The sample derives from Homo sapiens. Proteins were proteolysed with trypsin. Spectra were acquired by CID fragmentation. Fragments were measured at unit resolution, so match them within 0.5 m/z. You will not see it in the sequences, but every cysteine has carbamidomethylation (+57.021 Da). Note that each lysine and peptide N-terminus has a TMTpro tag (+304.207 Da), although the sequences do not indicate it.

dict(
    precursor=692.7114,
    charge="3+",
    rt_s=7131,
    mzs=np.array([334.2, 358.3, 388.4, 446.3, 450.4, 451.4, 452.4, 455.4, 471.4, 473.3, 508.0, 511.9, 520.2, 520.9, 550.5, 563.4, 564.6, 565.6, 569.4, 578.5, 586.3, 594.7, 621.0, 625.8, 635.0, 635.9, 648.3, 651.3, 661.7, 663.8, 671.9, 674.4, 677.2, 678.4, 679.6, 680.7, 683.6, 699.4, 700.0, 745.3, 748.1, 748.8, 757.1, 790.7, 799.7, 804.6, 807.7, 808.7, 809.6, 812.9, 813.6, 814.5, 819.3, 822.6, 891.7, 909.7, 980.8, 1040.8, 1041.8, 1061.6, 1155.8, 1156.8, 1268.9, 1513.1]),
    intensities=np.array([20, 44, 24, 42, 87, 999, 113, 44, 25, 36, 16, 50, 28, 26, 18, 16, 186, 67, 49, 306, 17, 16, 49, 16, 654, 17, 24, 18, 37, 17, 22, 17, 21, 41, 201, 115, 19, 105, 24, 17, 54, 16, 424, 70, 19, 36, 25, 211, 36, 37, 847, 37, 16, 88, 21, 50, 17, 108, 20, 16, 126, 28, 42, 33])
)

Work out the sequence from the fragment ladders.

Taking the precursor at m/z 692.7114 with its charge of 3+, we get a neutral mass of 2075.112 Da.

y series | from C-terminus | start H2O + H+ (19.018):
y1 451.4: +432.4 = K(+304.21)
y2 564.6: +113.2 = L/I
y3 679.6: +115.0 = D
y4 808.7: +129.1 = E
Gap from the last y ion to MH+: 1267.4 = residues left unassigned

Start at 1.007 (a proton) and follow the b series from the N-terminus:
b2 565.6: +564.6 = a gap that may be E + M, or F + L/I, or L/I + M(+15.99), or P + Y, after taking off the terminal +304.21 (this step gives no order)
b4 822.6: +257.0 = a gap that may be A + W, or C(+57.02) + P, or E + Q, or R + T (this step gives no order)
b5 909.7: +87.1 = S
b6 1040.8: +131.1 = M
b7 1155.8: +115.0 = D
b8 1268.9: +113.1 = L/I

These steps get as far as <gap 564.6><gap 257.0>SMDLEDLK, leaving the gaps open. Read L as L or I.

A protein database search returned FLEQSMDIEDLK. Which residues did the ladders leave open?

[+304.2071]-FL weighs 564.360, for the gap of 564.6.
EQ weighs 257.101, for the gap of 257.0.
The whole peptide comes to 2075.111 Da, against 2075.112 measured.

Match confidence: near certain, 99%
Annotation:
- 451.4: y1
- 511.9: b6-H2O^2
- 520.9: b6^2
- 564.6: y2
- 565.6: b2
- 569.4: b7-H2O^2
- 578.5: b7^2
- 635.0: b8^2
- 679.6: y3
- 680.7: y3 isotope
- 699.4: b9^2
- 790.7: y4-H2O
- 808.7: y4
- 809.6: y4 isotope
- 822.6: b4
- 891.7: b5-H2O
- 909.7: b5
- 1040.8: b6
- 1041.8: b6 isotope
- 1155.8: b7
- 1156.8: b7 isotope
- 1268.9: b8